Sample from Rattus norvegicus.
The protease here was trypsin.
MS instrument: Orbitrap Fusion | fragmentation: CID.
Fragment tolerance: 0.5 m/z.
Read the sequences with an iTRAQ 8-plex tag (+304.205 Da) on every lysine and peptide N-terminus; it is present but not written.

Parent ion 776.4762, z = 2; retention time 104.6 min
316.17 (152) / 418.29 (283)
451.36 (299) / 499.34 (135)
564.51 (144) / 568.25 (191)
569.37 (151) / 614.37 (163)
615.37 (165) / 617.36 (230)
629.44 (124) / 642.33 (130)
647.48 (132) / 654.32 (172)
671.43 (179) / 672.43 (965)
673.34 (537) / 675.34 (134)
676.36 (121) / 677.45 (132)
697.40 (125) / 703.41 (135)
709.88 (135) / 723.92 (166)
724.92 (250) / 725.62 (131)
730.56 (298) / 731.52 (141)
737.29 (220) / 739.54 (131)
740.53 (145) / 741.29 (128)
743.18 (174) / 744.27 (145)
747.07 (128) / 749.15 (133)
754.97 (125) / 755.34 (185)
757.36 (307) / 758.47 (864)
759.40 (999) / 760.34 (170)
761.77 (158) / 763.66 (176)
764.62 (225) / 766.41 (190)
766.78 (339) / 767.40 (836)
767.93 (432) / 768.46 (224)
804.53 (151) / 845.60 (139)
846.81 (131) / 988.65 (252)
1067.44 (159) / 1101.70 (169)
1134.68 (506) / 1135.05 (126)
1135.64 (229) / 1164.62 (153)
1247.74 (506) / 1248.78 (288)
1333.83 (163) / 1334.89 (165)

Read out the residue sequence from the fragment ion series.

With m/z 776.4762 and charge 2+, the precursor has a neutral mass of 1550.938 Da.

For the y series, read from the C-terminus and start from water plus a proton (19.018):
y1 451.36: +432.34 = K(+304.21)
y2 564.51: +113.15 = L/I
y ion 1134.68: +570.17 = a gap (residues unknown)
Last y ion to whole peptide (MH+): 417.27 = L/I with the terminal +304.21

Reading from the N-terminal end, the b series starts at a proton (1.007):
b1 418.29: +417.28 = L/I with the terminal +304.21
b3 617.36: +199.07 = a mass that would fit A + Q
b4 730.56: +113.20 = L/I
b6 988.65: +258.09 = perhaps E + E
b7 1101.70: +113.05 = L/I
Taking water and the last b ion from MH+ leaves 432.23 = K(+304.21)

These singly charged ions give only part of the sequence: L<199.07>L<258.09>LK. L stands for leucine or isoleucine, which have the same mass.

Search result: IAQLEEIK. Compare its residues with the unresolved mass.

AQ accounts for the 199.07 gap (calc. 199.096).
EE accounts for the 258.09 gap (calc. 258.085).
Total: 1550.949 Da calculated, 1550.938 Da from the precursor.

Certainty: 0.90
Peak assignments:
b1+	418.29
y1+	451.36
y2+	564.51
b3+	617.36
b4+	730.56
b4+ isotope	731.52
prec-H2O++	767.40
y4-H2O+	804.53
b6+	988.65
b7+	1101.70
y7+	1134.68